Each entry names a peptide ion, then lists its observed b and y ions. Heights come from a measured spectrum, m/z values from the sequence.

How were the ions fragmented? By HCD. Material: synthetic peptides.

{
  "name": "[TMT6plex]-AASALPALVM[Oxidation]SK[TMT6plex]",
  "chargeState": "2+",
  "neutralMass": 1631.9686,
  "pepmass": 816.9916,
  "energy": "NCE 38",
  "peakList": [[301.207, 35, "b1"], [372.244, 29, "b2"], [376.276, 25, "y1"], [459.276, 43, "b3"], [463.308, 25, "y2"], [495.796, 1, "y7(2+)"], [530.314, 100, "b4"], [610.343, 6, "y3"], [643.398, 81, "b5"], [709.412, 3, "y4"], [740.450, 3, "b6"], [811.488, 13, "b7"], [822.496, 1, "y5"], [924.572, 9, "b8"], [990.586, 7, "y7"], [1023.640, 5, "b9"]]
}

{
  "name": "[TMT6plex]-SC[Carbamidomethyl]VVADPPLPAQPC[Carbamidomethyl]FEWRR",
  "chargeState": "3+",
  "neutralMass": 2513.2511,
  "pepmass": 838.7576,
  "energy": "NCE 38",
  "peakList": [[175.119, 19, "y1"], [259.153, 2, "y3(2+)"], [317.202, 5, "b1"], [477.233, 14, "b2"], [517.299, 5, "y3"], [525.751, 5, "y7(2+)"], [576.301, 22, "b3"], [589.780, 1, "y8(2+)"], [673.825, 20, "y10(2+)"], [675.370, 15, "b4"], [730.367, 3, "y11(2+)"], [746.407, 12, "b5"], [778.893, 11, "y12(2+)"], [827.420, 100, "y13(2+)"], [861.434, 91, "b6"], [958.487, 2, "b7"], [1050.494, 5, "y7"], [1346.642, 4, "y10"]]
}

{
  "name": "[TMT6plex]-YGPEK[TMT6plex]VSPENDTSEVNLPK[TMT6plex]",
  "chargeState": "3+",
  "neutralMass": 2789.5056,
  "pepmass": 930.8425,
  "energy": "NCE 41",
  "peakList": [[237.168, 1, "y2(2+)"], [376.276, 23, "y1"], [393.234, 18, "b1"], [450.255, 10, "b2"], [473.328, 100, "y2"], [517.308, 14, "b5(2+)"], [566.842, 8, "b6(2+)"], [586.413, 8, "y3"], [610.358, 11, "b7(2+)"], [676.350, 8, "b4"], [700.456, 7, "y4"], [723.406, 5, "b9(2+)"], [780.427, 3, "b10(2+)"], [799.524, 4, "y5"], [829.925, 1, "y13(2+)"], [837.941, 10, "b11(2+)"], [888.464, 3, "b12(2+)"], [928.567, 1, "y6"], [931.980, 2, "b13(2+)"], [996.502, 3, "b14(2+)"], [1015.599, 1, "y7"], [1033.608, 4, "b5"], [1132.677, 2, "b6"], [1219.709, 2, "b7"]]
}

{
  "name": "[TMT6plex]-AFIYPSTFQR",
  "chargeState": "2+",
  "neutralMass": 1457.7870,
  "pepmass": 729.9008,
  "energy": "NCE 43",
  "peakList": [[175.119, 53, "y1"], [301.207, 79, "b1"], [303.178, 8, "y2"], [448.276, 100, "b2"], [450.246, 13, "y3"], [551.294, 5, "y4"], [561.360, 80, "b3"], [638.326, 4, "y5"], [724.423, 46, "b4"], [735.378, 26, "y6"], [898.442, 13, "y7"], [908.508, 4, "b6"], [1009.556, 2, "b7"], [1011.526, 6, "y8"], [1158.594, 8, "y9"]]
}

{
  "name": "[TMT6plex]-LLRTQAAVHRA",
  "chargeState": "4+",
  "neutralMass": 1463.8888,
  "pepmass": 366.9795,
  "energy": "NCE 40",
  "peakList": [[192.111, 25, "y3(2+)"], [246.156, 34, "y2"], [306.723, 41, "b3(2+)"], [343.254, 65, "b1"], [357.247, 23, "b4(2+)"], [383.215, 100, "y3"], [421.276, 76, "b5(2+)"], [456.338, 16, "b2"], [456.795, 26, "b6(2+)"], [482.283, 44, "y4"], [553.320, 13, "y5"], [624.358, 6, "y6"], [713.487, 8, "b4"]]
}

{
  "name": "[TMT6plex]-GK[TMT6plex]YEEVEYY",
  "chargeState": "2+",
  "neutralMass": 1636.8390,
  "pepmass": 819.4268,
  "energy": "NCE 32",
  "peakList": [[182.081, 3, "y1"], [345.145, 5, "y2"], [468.781, 9, "b4(2+)"], [533.303, 42, "b5(2+)"], [582.837, 29, "b6(2+)"], [644.450, 1, "b2"], [647.358, 100, "b7(2+)"], [728.890, 27, "b8(2+)"], [807.513, 1, "b3"], [936.555, 3, "b4"], [1065.598, 8, "b5"], [1164.667, 5, "b6"], [1293.709, 7, "b7"]]
}

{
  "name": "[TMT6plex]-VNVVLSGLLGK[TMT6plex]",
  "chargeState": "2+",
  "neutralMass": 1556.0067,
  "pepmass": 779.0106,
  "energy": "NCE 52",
  "peakList": [[329.239, 54, "b1"], [376.276, 11, "y1"], [433.297, 21, "y2"], [443.282, 100, "b2"], [542.350, 35, "b3"], [546.381, 7, "y3"], [641.418, 15, "b4"], [659.465, 1, "y4"], [716.487, 2, "y5"], [754.502, 4, "b5"], [803.519, 2, "y6"], [841.534, 2, "b6"], [898.556, 2, "b7"]]
}

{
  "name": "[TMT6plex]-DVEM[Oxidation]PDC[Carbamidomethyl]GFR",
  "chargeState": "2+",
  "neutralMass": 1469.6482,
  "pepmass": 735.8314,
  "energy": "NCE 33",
  "peakList": [[175.119, 28, "y1"], [322.187, 2, "y2"], [345.197, 42, "b1"], [379.209, 5, "y3"], [444.266, 17, "b2"], [539.240, 100, "y4"], [573.308, 33, "b3"], [720.344, 10, "b4"], [751.319, 9, "y6"], [898.355, 1, "y7"], [932.423, 6, "b6"], [1126.466, 1, "y9"], [1296.544, 1, "b9"]]
}

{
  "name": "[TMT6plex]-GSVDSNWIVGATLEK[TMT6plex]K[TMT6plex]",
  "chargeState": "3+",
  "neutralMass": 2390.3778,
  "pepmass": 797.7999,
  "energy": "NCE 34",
  "peakList": [[287.192, 7, "b1"], [367.270, 27, "y2(2+)"], [374.224, 8, "b2"], [376.276, 39, "y1"], [431.792, 7, "y3(2+)"], [473.292, 11, "b3"], [488.334, 13, "y4(2+)"], [538.858, 24, "y5(2+)"], [574.376, 17, "y6(2+)"], [588.319, 51, "b4"], [602.887, 52, "y7(2+)"], [652.421, 49, "y8(2+)"], [675.351, 11, "b5"], [708.963, 16, "y9(2+)"], [733.534, 19, "y2"], [789.394, 100, "b6"], [802.003, 15, "y10(2+)"], [859.024, 3, "y11(2+)"], [862.576, 21, "y3"], [902.540, 33, "y12(2+)"], [960.054, 7, "y13(2+)"], [975.473, 46, "b7"], [975.660, 11, "y4"], [1008.562, 11, "b15(2+)"], [1009.588, 6, "y14(2+)"], [1053.104, 3, "y15(2+)"], [1076.708, 17, "y5"], [1088.557, 19, "b8"], [1147.745, 7, "y6"], [1187.626, 9, "b9"], [1204.767, 34, "y7"], [1244.647, 3, "b10"], [1303.835, 23, "y8"], [1315.684, 3, "b11"]]
}

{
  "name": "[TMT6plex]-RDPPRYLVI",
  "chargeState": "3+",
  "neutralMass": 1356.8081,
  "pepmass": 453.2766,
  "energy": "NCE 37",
  "peakList": [[132.102, 6, "y1"], [193.639, 15, "b1(2+)"], [231.170, 2, "y2"], [251.153, 100, "b2(2+)"], [386.271, 2, "b1"], [426.256, 2, "b5(2+)"], [501.298, 12, "b2"], [507.788, 2, "b6(2+)"], [564.330, 4, "b7(2+)"], [613.864, 1, "b8(2+)"], [663.419, 2, "y5"], [760.472, 2, "y6"], [857.524, 30, "y7"]]
}

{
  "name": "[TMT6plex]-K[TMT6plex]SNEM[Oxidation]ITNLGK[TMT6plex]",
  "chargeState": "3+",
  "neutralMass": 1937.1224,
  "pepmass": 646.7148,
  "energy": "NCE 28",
  "peakList": [[376.276, 20, "y1"], [433.297, 100, "y2"], [459.276, 40, "b4(2+)"], [532.794, 60, "b5(2+)"], [546.381, 30, "y3"], [589.336, 70, "b6(2+)"], [639.860, 70, "b7(2+)"], [660.424, 50, "y4"], [696.881, 60, "b8(2+)"], [753.424, 40, "b9(2+)"], [761.472, 50, "y5"], [874.556, 10, "y6"]]
}